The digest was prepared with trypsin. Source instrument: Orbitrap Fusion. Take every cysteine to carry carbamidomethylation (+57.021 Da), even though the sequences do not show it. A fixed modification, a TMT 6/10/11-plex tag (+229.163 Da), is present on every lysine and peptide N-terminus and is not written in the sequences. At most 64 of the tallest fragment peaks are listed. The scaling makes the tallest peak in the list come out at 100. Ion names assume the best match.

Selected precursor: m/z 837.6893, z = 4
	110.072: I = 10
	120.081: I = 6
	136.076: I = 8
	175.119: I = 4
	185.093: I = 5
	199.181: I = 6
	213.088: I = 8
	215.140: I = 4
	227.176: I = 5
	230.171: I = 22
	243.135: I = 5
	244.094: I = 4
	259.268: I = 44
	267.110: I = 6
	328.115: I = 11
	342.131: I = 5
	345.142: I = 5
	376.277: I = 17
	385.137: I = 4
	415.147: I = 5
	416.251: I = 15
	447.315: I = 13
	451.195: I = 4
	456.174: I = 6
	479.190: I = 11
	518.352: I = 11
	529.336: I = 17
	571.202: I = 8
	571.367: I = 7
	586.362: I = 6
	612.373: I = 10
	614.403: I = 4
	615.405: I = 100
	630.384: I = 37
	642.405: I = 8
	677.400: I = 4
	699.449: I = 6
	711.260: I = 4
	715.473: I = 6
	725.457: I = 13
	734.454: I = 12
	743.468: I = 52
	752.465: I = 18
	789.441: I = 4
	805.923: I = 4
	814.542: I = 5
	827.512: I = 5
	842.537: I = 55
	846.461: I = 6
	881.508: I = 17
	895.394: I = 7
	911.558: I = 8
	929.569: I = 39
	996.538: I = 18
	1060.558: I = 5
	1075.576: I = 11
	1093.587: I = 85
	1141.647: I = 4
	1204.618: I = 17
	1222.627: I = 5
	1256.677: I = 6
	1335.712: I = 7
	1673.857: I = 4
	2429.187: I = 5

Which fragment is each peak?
{"376.277": "y1", "447.315": "y2", "518.352": "y3", "615.405": "y4", "752.465": "y5", "881.508": "y6", "996.538": "y7", "1093.587": "y8", "1222.627": "y9", "1335.712": "y10", "416.251": "b1", "529.336": "b2", "630.384": "b3", "743.468": "b4", "842.537": "b5", "929.569": "b6", "1141.647": "b8", "1256.677": "b9", "1075.576": "y8-H2O", "1204.618": "y9-H2O", "612.373": "b3-H2O", "725.457": "b4-H2O", "911.558": "b6-H2O", "715.473": "a4", "814.542": "a5", "185.093": "int SP", "199.181": "int LL-CO", "213.088": "int PD", "215.140": "int IT", "227.176": "int LL", "243.135": "int EL", "244.094": "int DQ", "267.110": "int EH", "328.115": "int PDD", "342.131": "int EPN[+0.9840]", "415.147": "int SPDD", "456.174": "int PDDQ", "479.190": "int PN[+0.9840]EH", "571.202": "int PDDQD", "110.072": "imm. H", "230.171": "intact tag"}

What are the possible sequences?
WITLVSPDDQDGTELLLEPN[+0.9840]EHPAAK
Confidence: 99%